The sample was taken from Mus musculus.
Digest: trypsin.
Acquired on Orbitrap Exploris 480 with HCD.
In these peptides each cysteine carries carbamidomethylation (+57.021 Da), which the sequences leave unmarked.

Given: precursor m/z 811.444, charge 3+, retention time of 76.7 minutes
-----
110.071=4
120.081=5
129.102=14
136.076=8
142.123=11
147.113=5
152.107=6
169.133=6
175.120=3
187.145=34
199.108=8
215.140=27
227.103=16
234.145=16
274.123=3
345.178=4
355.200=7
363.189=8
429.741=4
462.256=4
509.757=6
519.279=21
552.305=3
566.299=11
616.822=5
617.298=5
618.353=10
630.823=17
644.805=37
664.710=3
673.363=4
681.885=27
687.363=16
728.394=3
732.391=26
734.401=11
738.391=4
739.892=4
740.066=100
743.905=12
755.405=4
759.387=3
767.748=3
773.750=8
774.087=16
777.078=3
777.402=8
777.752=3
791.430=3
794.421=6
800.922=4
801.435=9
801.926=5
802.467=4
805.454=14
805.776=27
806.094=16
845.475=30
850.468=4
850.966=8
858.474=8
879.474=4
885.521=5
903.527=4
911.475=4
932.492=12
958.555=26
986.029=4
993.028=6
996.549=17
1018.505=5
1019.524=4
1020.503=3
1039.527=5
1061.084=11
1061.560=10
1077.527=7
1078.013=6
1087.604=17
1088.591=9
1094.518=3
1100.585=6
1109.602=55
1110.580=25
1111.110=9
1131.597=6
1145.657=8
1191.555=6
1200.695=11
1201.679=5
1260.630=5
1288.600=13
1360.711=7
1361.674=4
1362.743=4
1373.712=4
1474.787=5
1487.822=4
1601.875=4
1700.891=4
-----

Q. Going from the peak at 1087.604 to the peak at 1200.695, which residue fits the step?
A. Measured gap 113.091 versus residue mass 113.084: a match to leucine or isoleucine (L/I).

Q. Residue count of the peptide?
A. It contains 21 residues.

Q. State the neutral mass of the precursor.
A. A neutral mass of 2431.310 Da follows from (m/z − 1.00728) × 3.

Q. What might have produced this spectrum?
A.
#1 LTPEKFDKLCLELLNVGVESK 99%

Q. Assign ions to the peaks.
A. 147.11 is y1, 234.15 is y2, 363.19 is y3, 462.26 is y4, 519.28 is y5, 618.35 is y6, 732.39 is y7, 845.48 is y8, 958.56 is y9, 1087.60 is y10, 1200.70 is y11, 1360.71 is y12, 1601.88 is y14, 801.44 is y14(2+), 932.49 is y16(2+), 996.55 is y17(2+), 1061.08 is y18(2+), 1109.60 is y19(2+), 740.07 is y19(3+), 773.75 is y20(3+), 215.14 is b2, 616.82 is b10(2+), 673.36 is b11(2+), 1474.79 is b12, 794.42 is b13(2+), 850.97 is b14(2+), 986.03 is b17(2+), 129.10 is y1-18, 345.18 is y3-18, 728.39 is y13-18(2+), 1100.59 is y19-18(2+), 552.31 is b5-17, 187.15 is a2, 805.45 is parent-18(3+), 805.78 is parent-17(3+), 199.11 is int(TP), 227.10 is int(PE), 274.12 is int(LC), 355.20 is int(PEK), 617.30 is int(PEKFD), 120.08 is Imm-F, 774.09 is y20(3+) 13C